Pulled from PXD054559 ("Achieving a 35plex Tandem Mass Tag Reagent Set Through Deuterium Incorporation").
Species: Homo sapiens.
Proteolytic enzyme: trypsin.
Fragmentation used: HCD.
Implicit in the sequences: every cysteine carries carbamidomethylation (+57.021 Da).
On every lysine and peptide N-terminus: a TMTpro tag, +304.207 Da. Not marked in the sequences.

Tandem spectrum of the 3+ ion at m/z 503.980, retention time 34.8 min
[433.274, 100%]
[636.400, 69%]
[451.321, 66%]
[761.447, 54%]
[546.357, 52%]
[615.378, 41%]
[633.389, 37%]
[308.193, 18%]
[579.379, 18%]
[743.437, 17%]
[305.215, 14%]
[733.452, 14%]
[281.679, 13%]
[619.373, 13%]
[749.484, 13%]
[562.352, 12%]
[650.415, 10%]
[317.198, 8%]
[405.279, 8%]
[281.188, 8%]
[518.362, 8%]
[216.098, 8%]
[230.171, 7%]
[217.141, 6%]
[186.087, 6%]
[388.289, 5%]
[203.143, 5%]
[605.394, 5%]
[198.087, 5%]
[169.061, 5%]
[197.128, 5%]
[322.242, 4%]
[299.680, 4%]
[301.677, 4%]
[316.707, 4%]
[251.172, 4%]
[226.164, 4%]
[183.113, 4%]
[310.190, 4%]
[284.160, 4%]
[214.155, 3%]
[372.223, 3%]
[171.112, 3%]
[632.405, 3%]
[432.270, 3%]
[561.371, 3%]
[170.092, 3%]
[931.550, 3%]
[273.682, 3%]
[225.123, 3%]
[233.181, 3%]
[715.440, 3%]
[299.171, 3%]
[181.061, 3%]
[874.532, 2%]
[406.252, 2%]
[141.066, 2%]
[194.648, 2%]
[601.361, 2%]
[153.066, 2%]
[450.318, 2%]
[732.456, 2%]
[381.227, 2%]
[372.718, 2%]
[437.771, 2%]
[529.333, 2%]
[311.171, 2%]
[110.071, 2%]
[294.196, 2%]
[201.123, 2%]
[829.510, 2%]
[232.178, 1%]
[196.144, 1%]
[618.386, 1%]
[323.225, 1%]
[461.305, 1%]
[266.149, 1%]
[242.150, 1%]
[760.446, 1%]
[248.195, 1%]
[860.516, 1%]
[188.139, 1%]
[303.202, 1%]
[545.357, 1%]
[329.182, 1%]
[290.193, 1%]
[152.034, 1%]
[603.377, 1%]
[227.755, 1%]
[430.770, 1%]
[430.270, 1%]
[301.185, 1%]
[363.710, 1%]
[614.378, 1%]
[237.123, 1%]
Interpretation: QLSQLGQK
Confidence: high, 99%
Alternative assignments: n/a
PTMs: only the fixed ones
Formula: C54[13C]14H118N14[15N]4O19
Calculated monoisotopic mass: 1508.9172 Da
Explained intensity: 78%
Cleavages seen: 7 of 7
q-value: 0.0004
Protein match: Sec1 family domain-containing protein 1 (SCFD1, Q8WVM8)
Location: 635-642
Protein's organism: Homo sapiens
Precursor neutral mass: 1508.918 Da
Peak assignments: [(451.321, "y1"), (226.164, "y1++"), (579.379, "y2"), (290.193, "y2++"), (636.400, "y3"), (749.484, "y4"), (433.274, "b1"), (546.357, "b2"), (633.389, "b3"), (761.447, "b4"), (874.532, "b5"), (931.550, "b6"), (561.371, "y2-H2O"), (562.352, "y2-NH3"), (281.679, "y2-NH3++"), (618.386, "y3-H2O"), (619.373, "y3-NH3"), (310.190, "y3-NH3++"), (732.456, "y4-NH3"), (860.516, "y5-NH3"), (529.333, "b2-NH3"), (615.378, "b3-H2O"), (743.437, "b4-H2O"), (405.279, "a1"), (518.362, "a2"), (605.394, "a3"), (733.452, "a4"), (171.112, "LG internal"), (183.113, "LS-H2O internal"), (186.087, "GQ internal"), (198.087, "SQ-H2O internal"), (201.123, "LS internal"), (214.155, "QL-CO internal"), (216.098, "SQ internal"), (242.150, "QL internal"), (299.171, "QLG internal"), (311.171, "LSQ-H2O internal"), (329.182, "LSQ internal"), (305.215, "cleaved tag")]